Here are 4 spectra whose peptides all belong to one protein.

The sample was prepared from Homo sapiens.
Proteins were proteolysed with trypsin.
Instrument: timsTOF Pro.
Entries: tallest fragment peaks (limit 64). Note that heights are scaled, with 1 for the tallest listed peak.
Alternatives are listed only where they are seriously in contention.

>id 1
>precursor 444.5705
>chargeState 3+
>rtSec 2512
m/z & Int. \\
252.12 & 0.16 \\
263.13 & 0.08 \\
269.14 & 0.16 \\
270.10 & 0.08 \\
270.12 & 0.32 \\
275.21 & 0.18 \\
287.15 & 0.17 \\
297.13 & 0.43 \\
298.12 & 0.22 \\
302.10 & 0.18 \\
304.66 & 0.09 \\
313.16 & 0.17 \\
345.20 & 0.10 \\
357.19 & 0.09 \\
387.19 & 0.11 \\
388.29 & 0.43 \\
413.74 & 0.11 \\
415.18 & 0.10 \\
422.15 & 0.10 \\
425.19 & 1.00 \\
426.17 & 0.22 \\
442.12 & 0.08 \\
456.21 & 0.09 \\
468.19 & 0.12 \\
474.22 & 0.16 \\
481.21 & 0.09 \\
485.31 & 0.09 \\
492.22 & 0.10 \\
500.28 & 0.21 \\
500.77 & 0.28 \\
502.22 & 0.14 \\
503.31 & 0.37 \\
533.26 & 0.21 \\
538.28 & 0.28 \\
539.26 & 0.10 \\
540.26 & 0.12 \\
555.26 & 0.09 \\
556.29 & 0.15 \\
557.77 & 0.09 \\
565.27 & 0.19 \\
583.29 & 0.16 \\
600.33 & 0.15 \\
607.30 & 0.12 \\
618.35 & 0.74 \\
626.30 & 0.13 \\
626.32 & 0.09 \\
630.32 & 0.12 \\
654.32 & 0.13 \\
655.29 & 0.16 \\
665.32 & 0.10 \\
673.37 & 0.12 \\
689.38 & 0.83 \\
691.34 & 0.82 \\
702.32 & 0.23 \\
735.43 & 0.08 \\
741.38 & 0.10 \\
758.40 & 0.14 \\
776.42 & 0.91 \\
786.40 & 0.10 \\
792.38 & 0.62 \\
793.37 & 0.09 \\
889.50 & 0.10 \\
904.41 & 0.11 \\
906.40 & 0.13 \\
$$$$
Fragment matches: y(2) 275.21, y(3) 388.29, y(4) 503.31, y(5) 618.35, y(6) 689.38, y(6)^2 345.20, y(7) 776.42, y(8) 889.50, b(4) 556.29, y(4)-H2O 485.31, y(5)-H2O 600.33, y(7)-H2O 758.40, y(9)-H2O^2 500.28, y(9)-NH3^2 500.77, b(2)-H2O 297.13, b(2)-NH3 298.12, b(3)-H2O 425.19, b(3)-NH3 426.17, b(4)-H2O 538.28, b(4)-NH3 539.26, b(5)-NH3 626.30, a(2) 287.15, int ADD 302.10, int LSAD 387.19, int ADDL 415.18
Putative IDs:
1. QWQLSADDLKK, 99%

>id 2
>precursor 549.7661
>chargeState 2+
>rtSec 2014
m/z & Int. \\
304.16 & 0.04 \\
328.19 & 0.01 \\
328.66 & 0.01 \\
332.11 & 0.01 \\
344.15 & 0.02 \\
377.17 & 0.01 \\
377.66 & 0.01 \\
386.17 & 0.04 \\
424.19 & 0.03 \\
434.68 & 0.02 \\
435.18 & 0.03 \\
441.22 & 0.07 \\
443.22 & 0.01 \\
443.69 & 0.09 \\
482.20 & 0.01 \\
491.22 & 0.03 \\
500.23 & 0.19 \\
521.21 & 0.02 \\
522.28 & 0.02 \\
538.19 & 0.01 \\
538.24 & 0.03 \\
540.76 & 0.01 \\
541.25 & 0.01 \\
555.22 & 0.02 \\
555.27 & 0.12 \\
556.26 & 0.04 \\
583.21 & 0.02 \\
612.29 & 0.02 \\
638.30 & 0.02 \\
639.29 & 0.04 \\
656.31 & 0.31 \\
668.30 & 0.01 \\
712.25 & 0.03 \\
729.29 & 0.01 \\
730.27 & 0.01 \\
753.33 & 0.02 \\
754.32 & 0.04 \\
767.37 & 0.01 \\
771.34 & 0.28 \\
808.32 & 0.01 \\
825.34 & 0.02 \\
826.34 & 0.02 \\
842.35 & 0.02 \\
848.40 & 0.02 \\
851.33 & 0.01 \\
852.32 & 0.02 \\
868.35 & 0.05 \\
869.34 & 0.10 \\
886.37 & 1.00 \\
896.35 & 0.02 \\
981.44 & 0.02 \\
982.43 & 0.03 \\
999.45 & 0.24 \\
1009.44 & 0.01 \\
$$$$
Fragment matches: y(2) 304.16, y(3) 441.22, y(4) 555.27, y(5) 656.31, y(5)^2 328.66, y(6) 771.34, y(6)^2 386.17, y(7) 886.37, y(7)^2 443.69, y(8) 999.45, y(8)^2 500.23, b(3) 328.19, b(4) 443.22, y(3)-NH3 424.19, y(4)-NH3 538.24, y(5)-H2O 638.30, y(5)-NH3 639.29, y(6)-H2O 753.33, y(6)-NH3 754.32, y(6)-H2O^2 377.17, y(6)-NH3^2 377.66, y(7)-H2O 868.35, y(7)-NH3 869.34, y(7)-H2O^2 434.68, y(7)-NH3^2 435.18, y(8)-H2O 981.44, y(8)-NH3 982.43, y(8)-H2O^2 491.22, precursor-H2O^2 540.76, precursor-NH3^2 541.25, int DDT 332.11, int LDD 344.15, int TNHE 482.20
Putative IDs:
1. VLDDTNHER, 99%

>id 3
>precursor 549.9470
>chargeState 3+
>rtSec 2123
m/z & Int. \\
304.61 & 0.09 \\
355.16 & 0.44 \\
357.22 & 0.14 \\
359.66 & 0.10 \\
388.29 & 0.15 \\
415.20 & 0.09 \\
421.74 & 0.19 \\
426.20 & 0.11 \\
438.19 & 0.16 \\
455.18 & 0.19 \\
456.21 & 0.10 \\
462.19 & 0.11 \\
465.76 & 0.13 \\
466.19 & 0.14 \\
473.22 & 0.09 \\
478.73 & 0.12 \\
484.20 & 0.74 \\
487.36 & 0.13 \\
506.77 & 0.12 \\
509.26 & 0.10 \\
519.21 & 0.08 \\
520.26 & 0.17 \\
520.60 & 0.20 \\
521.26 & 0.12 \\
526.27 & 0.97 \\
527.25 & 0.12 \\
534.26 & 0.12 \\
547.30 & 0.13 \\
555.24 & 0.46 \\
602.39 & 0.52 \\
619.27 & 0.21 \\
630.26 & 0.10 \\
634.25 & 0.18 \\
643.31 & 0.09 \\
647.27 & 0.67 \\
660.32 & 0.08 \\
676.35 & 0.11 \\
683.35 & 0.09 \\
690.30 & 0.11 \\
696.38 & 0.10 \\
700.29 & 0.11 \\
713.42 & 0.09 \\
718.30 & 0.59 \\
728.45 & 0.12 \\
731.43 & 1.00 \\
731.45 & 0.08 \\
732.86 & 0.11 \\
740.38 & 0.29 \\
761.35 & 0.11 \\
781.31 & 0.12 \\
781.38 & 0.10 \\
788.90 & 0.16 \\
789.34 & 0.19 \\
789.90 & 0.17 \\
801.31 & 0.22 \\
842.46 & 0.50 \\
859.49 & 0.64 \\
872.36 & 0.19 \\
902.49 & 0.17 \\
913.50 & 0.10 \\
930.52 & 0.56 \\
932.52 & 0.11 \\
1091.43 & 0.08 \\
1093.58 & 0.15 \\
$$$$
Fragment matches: y(3) 388.29, y(4) 487.36, y(5) 602.39, y(6) 731.43, y(7) 859.49, y(8) 930.52, y(8)^2 465.76, y(9) 1093.58, y(9)^2 547.30, y(11)^2 676.35, y(13)^2 740.38, y(14)^2 788.90, y(14)^3 526.27, b(5) 426.20, b(6) 555.24, b(7) 718.30, b(8) 789.34, y(6)-H2O 713.42, y(6)-H2O^2 357.22, y(7)-NH3 842.46, y(7)-NH3^2 421.74, y(8)-NH3 913.50, b(7)-H2O 700.29, a(6) 527.25, int PGAE 355.16, int PGAEE 484.20, int PGAEEY 647.27
Putative IDs:
1. APGAEEYAQQ[Deamidated]DVLKK, 99%

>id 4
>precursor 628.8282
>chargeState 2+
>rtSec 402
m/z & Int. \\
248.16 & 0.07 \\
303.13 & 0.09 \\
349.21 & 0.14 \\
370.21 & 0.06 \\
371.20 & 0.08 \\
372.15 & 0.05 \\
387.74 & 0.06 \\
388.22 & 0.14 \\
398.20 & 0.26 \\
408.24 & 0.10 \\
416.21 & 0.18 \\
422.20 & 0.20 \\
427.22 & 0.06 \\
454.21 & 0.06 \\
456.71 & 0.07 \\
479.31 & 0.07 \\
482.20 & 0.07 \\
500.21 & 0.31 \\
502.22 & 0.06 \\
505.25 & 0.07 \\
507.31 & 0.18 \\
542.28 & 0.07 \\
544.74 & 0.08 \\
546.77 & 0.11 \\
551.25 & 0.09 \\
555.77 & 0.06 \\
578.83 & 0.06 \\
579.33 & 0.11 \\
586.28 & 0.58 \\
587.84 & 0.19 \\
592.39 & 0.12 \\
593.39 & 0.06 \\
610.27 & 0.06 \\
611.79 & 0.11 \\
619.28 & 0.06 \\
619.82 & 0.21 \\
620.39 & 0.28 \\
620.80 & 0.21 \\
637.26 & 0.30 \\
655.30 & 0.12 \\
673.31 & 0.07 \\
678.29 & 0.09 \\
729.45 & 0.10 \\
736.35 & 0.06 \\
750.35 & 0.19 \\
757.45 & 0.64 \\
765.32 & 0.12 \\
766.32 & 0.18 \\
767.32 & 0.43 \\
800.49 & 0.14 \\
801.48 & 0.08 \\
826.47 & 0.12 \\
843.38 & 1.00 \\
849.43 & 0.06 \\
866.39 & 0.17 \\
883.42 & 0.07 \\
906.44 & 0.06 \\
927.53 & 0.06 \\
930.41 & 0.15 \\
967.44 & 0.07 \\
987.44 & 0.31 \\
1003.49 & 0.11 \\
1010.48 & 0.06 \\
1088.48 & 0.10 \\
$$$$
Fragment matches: y(2) 248.16, y(3) 349.21, y(4) 500.21, y(5) 637.26, y(6) 750.35, y(7) 849.43, y(8) 906.44, y(9) 1003.49, b(4) 408.24, b(5) 507.31, b(6) 620.39, b(7) 757.45, b(9)^2 505.25, b(10)^2 555.77, y(4)-H2O 482.20, y(7)-H2O^2 416.21, b(10)-H2O^2 546.77, a(5) 479.31, a(6) 592.39, a(7) 729.45, precursor-H2O^2 619.82
Putative IDs:
1. RPPGVLHC[Trioxidation]TTK, 90%

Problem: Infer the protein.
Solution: 2',3'-cyclic-nucleotide 3'-phosphodiesterase (CNP, P09543).

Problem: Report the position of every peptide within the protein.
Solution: VLDDTNHER (120-128), QWQLSADDLKK (166-176), RPPGVLHCTTK (245-255), APGAEEYAQQDVLKK (262-276).

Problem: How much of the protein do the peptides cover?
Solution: 11% coverage, from 46 of 421 residues.